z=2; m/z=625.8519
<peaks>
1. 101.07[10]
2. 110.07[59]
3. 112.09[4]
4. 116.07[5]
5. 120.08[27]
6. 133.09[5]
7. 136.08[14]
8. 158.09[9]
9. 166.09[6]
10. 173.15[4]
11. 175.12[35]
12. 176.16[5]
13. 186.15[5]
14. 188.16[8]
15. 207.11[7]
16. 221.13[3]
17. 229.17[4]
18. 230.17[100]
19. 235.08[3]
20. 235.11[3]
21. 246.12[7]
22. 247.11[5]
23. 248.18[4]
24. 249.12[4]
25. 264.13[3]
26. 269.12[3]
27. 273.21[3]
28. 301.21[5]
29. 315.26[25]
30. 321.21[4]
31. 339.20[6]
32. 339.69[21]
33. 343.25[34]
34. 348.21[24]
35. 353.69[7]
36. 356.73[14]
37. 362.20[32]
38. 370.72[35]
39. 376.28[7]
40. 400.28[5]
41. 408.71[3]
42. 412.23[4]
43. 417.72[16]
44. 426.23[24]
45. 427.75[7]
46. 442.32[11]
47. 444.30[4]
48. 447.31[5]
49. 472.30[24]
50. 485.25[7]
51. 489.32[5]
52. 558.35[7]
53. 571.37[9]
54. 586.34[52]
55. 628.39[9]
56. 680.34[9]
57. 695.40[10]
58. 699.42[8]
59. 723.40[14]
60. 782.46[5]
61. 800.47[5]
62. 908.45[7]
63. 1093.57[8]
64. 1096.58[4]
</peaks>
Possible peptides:
#1 (+229.16)-IVEGATFER, confident, 99%
Mods: a TMT 6/10/11-plex tag on the N-terminus | Formula: C53[13C]4H92N13[15N]O17 | Bonds covered: 7 of 8
Matched peaks:
175.12: y1
680.34: y6
908.45: y8
343.25: b1
442.32: b2
571.37: b3
628.39: b4
699.42: b5
800.47: b6
158.09: y1-NH3
782.46: b6-H2O
315.26: a1
112.09: immonium R-NH3
120.08: immonium F
230.17: tag ion

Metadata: Cleavage enzyme: trypsin. Spectra were acquired by HCD fragmentation; the instrument was Q Exactive HF.